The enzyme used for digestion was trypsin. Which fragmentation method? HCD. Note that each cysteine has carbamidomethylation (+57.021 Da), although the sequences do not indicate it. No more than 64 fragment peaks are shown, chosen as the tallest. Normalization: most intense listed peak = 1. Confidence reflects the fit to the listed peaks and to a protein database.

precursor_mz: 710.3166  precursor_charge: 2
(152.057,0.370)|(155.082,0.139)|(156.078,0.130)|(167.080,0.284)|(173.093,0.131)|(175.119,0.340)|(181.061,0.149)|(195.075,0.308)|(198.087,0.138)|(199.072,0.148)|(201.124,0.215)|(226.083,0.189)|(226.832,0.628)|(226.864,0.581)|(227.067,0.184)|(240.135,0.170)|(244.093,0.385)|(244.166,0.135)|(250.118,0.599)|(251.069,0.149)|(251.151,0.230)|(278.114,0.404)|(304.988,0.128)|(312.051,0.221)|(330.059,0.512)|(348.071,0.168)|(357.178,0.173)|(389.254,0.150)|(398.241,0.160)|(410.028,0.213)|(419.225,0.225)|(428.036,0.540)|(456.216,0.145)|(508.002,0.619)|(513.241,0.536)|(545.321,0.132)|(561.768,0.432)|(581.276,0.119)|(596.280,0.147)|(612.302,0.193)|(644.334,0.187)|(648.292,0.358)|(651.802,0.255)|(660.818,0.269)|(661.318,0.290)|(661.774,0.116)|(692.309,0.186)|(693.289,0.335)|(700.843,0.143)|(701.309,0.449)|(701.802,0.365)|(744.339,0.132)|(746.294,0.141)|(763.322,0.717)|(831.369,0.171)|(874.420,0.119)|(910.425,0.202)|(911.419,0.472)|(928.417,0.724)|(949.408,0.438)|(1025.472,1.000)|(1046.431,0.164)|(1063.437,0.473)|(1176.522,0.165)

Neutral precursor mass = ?
The calculation (m/z − 1.00728) × 2 returns 1418.619 Da.

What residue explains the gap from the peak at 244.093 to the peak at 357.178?
Taking the difference yields 113.085, in agreement with leucine or isoleucine (L/I), residue mass 113.084.

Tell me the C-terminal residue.
Lysine, i.e. K.

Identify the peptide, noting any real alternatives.
QDINWDNDNGTK (probable, 90%)

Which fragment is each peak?
419.225 = y(4), 648.292 = y(6), 763.322 = y(7), 949.408 = y(8), 1063.437 = y(9), 1176.522 = y(10), 244.093 = b(2), 357.178 = b(3), 746.294 = y(7)-NH3, 1046.431 = y(9)-NH3, 226.083 = b(2)-H2O, 227.067 = b(2)-NH3, 701.309 = prec-H2O++, 701.802 = prec-NH3++

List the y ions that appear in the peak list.
y4, y6, y7, y8, y9 and y10.